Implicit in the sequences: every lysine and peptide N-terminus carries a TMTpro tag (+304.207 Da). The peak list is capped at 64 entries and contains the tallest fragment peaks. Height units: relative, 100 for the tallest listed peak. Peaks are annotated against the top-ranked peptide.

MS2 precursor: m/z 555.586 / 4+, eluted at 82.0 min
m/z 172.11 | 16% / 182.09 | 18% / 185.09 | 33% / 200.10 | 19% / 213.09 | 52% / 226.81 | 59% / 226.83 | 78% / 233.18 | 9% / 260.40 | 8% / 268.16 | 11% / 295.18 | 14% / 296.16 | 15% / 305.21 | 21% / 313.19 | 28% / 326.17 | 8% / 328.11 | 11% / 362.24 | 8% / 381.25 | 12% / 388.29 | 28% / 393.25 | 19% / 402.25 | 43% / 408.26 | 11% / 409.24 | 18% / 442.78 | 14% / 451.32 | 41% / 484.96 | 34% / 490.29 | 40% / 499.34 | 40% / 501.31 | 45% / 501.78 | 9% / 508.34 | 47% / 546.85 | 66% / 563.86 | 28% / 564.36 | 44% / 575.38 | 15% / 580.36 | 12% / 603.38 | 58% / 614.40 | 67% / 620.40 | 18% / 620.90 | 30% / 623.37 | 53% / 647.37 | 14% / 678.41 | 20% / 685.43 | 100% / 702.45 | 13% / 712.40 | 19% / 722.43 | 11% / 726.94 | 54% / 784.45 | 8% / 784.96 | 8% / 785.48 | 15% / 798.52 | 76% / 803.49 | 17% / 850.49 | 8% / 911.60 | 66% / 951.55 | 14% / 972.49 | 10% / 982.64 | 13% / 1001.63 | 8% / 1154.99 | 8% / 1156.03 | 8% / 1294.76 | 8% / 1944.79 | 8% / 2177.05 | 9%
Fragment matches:
451.32: y1
508.34: y2
623.37: y3
722.43: y4
850.49: y6
951.55: y7
362.24: b1
490.29: b2
603.38: b3
702.45: b4
803.49: b5
1001.63: b7
785.48: b5-18
575.38: a3
268.16: int(GPI)
305.21: whole tag
Candidate: GQLVTVVGPITGAVDGK [0.99]
Backbone bonds with an ion: 12 of 16
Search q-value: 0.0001
Observed mass: 2218.315 Da
Stretches of unproven order: G8-I10, G12-A13

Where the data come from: Digestion of the proteins employed trypsin. Measurements were performed with Orbitrap Fusion Lumos as the instrument.